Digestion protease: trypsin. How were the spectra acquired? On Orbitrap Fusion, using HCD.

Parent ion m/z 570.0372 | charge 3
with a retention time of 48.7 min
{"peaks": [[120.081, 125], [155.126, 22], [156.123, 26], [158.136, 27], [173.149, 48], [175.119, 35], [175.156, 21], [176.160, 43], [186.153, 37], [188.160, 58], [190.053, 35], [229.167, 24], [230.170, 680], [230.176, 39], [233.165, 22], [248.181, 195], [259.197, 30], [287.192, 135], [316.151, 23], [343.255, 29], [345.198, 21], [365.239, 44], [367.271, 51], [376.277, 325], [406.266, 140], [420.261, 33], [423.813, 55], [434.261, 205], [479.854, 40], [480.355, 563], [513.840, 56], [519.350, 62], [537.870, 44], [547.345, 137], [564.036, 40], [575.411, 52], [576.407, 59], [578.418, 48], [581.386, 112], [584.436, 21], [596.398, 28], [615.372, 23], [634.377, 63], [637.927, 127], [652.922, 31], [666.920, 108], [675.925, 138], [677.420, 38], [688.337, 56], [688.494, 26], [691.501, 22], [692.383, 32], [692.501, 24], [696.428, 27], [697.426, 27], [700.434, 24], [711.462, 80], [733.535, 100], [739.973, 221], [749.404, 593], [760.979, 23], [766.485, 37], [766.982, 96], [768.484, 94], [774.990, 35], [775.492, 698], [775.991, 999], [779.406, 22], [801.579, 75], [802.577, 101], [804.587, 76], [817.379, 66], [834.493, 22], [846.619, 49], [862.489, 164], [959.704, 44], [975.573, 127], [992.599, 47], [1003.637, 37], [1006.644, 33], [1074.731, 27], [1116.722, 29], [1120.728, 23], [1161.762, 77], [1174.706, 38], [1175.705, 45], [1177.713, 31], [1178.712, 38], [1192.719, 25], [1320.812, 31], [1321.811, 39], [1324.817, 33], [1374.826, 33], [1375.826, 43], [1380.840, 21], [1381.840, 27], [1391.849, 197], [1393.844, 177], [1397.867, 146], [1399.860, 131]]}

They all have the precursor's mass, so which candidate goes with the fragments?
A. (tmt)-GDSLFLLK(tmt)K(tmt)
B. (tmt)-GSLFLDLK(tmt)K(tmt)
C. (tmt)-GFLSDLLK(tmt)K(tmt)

C
How many b and y ions does each candidate match? 13 for A, 13 for B and 21 for C.

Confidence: 99%
Peak annotations:
* 120.081 = imm. F
* 230.170 = whole tag
* 259.197 = a1
* 287.192 = b1
* 316.151 = int. LSD
* 367.271 = y2++
* 376.277 = y1
* 406.266 = a2
* 423.813 = y3++
* 434.261 = b2
* 480.355 = y4++
* 519.350 = a3
* 537.870 = y5++
* 547.345 = b3
* 564.036 = prec-H2O+++
* 581.386 = y6++
* 584.436 = int. LLK(tmt)
* 634.377 = b4
* 637.927 = y7++
* 666.920 = b8++
* 711.462 = y8++
* 733.535 = y2
* 749.404 = b5
* 834.493 = a6
* 846.619 = y3
* 862.489 = b6
* 959.704 = y4
* 975.573 = b7
* 1074.731 = y5
* 1161.762 = y6